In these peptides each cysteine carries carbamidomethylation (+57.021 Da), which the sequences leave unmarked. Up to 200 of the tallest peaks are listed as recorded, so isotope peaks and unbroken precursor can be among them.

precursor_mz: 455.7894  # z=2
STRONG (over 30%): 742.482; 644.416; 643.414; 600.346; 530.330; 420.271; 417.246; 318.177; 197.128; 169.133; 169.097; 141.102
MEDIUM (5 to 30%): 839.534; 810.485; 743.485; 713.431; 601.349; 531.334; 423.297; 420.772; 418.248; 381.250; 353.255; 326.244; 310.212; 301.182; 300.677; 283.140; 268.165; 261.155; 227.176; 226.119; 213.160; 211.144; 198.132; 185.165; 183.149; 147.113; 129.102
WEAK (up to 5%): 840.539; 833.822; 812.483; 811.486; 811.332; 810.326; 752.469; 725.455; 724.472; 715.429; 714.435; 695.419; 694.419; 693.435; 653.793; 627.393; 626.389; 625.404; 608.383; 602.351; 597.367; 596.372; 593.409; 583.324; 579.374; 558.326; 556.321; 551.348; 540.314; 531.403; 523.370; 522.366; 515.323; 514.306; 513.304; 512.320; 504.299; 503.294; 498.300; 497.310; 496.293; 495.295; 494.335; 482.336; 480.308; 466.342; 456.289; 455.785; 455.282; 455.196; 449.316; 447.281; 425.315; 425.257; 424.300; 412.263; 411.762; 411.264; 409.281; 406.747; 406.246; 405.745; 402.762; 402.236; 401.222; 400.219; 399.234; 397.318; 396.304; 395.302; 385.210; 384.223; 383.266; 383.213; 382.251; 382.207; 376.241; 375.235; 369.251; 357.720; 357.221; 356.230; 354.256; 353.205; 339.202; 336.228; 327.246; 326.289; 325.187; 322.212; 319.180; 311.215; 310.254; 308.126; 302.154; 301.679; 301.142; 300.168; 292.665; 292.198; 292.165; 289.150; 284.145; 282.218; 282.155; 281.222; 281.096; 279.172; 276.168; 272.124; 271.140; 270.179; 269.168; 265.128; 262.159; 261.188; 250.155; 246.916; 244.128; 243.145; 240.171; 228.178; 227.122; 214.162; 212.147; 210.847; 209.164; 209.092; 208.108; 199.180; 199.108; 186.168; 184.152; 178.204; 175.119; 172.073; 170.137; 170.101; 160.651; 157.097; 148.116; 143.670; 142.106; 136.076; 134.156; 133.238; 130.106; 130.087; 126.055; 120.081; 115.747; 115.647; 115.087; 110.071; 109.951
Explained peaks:
* 147.113 = y1
* 261.155 = y2
* 318.177 = y3
* 417.246 = y4
* 530.330 = y5
* 643.414 = y6
* 322.212 = y6(2+)
* 742.482 = y7
* 839.534 = y8
* 420.271 = y8(2+)
* 169.097 = b2
* 268.165 = b3
* 381.250 = b4
* 494.335 = b5
* 129.102 = y1-H2O
* 130.087 = y1-NH3
* 243.145 = y2-H2O
* 244.128 = y2-NH3
* 300.168 = y3-H2O
* 399.234 = y4-H2O
* 400.219 = y4-NH3
* 513.304 = y5-NH3
* 626.389 = y6-NH3
* 725.455 = y7-NH3
* 411.762 = y8-NH3(2+)
* 250.155 = b3-H2O
* 141.102 = a2
* 240.171 = a3
* 353.255 = a4
* 466.342 = a5
* 447.281 = parent-NH3(2+)
* 157.097 = internal VG
* 169.133 = internal PV-CO
* 172.073 = internal GN
* 185.165 = internal VI-CO
* 197.128 = internal PV
* 199.180 = internal II-CO
* 213.160 = internal VI
* 227.176 = internal II
* 270.179 = internal IVG
* 271.140 = internal VGN
* 310.212 = internal PVI
* 326.244 = internal VII
* 383.266 = internal IIVG
* 384.223 = internal IVGN
* 423.297 = internal PVII
* 425.315 = internal VIIV
* 522.366 = internal PVIIV
* 130.106 = y1-H2O 13C
* 142.106 = a2 13C
* 148.116 = y1 13C
* 170.101 = b2 13C
* 170.137 = internal PV-CO 13C
* 186.168 = internal VI-CO 13C
* 198.132 = internal PV 13C
* 214.162 = internal VI 13C
* 228.178 = internal II 13C
* 262.159 = y2 13C
* 269.168 = b3 13C
* 311.215 = internal PVI 13C
* 319.180 = y3 13C
* 327.246 = internal VII 13C
* 354.256 = a4 13C
* 382.251 = b4 13C
* 401.222 = y4-NH3 13C
* 412.263 = y8-NH3(2+) 13C
* 418.248 = y4 13C
* 420.772 = y8(2+) 13C
* 424.300 = internal PVII 13C
* 514.306 = y5-NH3 13C
* 523.370 = internal PVIIV 13C
* 531.334 = y5 13C
* 627.393 = y6-NH3 13C
* 644.416 = y6 13C
* 743.485 = y7 13C
* 840.539 = y8 13C
Rank 1: APVIIVGNK
How sure: 0.99
Molecular formula: C42H75N11O11; Mass error: -0.6 ppm; Share of listed intensity explained: 76%; Bond coverage: 8 of 8; Observed mass: 909.564 Da; Stretches of unproven order: none

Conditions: Sample conditions: run type: standard. MS2 fragmentation method: HCD. The peptides are synthetic standards.